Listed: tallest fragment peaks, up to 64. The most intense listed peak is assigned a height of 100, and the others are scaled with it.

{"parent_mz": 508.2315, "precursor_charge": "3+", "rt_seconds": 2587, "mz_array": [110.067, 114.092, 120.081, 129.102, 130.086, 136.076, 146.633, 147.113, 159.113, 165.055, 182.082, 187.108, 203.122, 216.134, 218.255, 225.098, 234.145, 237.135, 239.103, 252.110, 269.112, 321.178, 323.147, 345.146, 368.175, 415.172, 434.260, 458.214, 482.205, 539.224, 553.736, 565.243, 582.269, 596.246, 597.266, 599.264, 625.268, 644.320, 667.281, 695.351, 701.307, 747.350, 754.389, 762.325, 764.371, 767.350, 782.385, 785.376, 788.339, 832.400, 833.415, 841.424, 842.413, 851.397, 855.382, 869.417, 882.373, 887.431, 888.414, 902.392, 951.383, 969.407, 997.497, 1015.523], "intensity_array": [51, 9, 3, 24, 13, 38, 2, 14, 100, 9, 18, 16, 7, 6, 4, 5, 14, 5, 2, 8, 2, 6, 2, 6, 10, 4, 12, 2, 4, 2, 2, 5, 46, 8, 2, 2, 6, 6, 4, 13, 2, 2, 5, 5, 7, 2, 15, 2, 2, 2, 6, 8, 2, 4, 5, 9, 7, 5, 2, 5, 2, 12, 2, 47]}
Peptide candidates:
- SVMVHSGSAAGGHYY [0.99]
Modified residues: none
Precursor mass error: +3.7 ppm
Bonds covered: 10 of 14
Source protein: Ubiquitin carboxyl-terminal hydrolase 47 (USP47, Q96K76)
Residues: 491-505
Measured neutral mass: 1521.673 Da
Order taken from the database: S1-V2, M3-V4, G7-A9
Matched peaks: {"136.076": "imm Y", "159.113": "a2", "182.082": "y1", "187.108": "b2", "252.110": "internal GGH", "323.147": "internal AGGH", "345.146": "y2", "368.175": "internal MVH", "415.172": "internal GGHY", "482.205": "y3", "539.224": "y4", "553.736": "y11^2", "596.246": "y5", "667.281": "y6", "767.350": "b8-18", "882.373": "y9", "969.407": "y10"}

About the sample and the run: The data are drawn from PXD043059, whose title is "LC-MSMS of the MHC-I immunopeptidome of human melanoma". The sample was prepared from Homo sapiens. Experimental condition: extract: MHC class I immunoprecipitated peptides. The peptides went into the measurement without being digested by a protease. Which instrument? orbitrap.